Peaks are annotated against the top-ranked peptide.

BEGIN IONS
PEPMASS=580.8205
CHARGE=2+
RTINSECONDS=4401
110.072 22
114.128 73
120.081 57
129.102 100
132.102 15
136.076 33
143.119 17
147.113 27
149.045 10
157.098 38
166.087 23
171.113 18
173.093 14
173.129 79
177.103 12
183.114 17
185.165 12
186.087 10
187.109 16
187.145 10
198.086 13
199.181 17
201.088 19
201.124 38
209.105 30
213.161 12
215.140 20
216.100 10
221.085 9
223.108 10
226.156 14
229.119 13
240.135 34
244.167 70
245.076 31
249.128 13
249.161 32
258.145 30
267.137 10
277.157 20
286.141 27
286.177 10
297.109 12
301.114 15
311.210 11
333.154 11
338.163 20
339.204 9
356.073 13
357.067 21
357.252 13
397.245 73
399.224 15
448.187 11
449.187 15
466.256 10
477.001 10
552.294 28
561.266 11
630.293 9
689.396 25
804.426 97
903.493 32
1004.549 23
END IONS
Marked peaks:
imm(F) 120.081
a(2) 129.102
y(1) 147.113
b(2) 157.098
y(2)-H2O 226.156
b(3)-H2O 240.135
y(2) 244.167
b(3) 258.145
internal DGQ 301.114
internal GQF 333.154
b(4)-H2O 339.204
y(3) 357.252
internal DGQF 448.187
y(6) 689.396
y(7) 804.426
y(8) 903.493
y(9) 1004.549
Best match: GVTVDGQFLPK (secure, 99%)
Modified residues: none
Precursor error: +2.3 ppm
Matched intensity: 39%
Bond coverage: 7 of 10
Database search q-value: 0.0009
Protein match: Uncharacterized protein ces2b (ces2b, A0A8M9PZ17)
Location: 835-845
Species: Danio rerio
Measured neutral mass: 1159.626 Da
Residues whose order the peaks leave open: G1-V2, G6-F8

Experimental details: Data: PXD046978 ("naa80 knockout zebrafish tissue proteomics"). Sampled organism(s): Danio rerio. Experimental condition: material: gut; genotype: wild type. The digest was prepared with trypsin. The peptide ions were fragmented by HCD; the mass spectrometer was Orbitrap Exploris 480.